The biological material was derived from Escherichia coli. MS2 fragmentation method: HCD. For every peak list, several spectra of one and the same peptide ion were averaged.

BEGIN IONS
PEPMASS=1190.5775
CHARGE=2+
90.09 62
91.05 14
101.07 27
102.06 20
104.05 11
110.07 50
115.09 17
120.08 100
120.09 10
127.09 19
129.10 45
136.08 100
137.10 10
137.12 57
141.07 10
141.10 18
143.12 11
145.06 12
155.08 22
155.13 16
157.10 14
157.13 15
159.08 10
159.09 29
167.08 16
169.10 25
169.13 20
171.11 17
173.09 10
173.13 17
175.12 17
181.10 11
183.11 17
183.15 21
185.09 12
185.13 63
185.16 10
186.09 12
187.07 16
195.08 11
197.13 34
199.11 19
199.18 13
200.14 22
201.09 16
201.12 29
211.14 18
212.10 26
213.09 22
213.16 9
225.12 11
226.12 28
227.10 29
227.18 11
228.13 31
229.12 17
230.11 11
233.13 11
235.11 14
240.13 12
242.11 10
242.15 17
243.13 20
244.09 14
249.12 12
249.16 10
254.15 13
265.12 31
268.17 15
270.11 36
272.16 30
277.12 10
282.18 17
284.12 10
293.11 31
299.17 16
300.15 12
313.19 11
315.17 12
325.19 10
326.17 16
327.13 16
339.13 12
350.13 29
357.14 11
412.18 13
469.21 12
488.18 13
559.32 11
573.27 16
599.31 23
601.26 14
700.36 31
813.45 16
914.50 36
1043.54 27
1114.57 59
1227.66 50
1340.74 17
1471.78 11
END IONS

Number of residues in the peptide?
Number of residues: 22.

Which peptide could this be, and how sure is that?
{"YEGFGPNGSMIIAETLTSNVNR[+10.0083]": "secure, 99%"}

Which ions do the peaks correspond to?
102.06 is imm(E), 104.05 is imm(M), 120.08 is imm(F), 136.08 is imm(Y), 185.13 is y1, 265.12 is a2, 293.11 is b2, 299.17 is y2, 350.13 is b3, 599.31 is y5, 700.36 is y6, 813.45 is y7, 914.50 is y8, 1043.54 is y9, 1114.57 is y10, 1227.66 is y11, 1340.74 is y12, 1471.78 is y13

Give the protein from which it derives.
Probable transcriptional regulatory protein YeeN (yeeN, P0A8A2), residues 84 to 105.

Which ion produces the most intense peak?
The ion imm(Y) accounts for m/z 136.08: the immonium ion of tyrosine.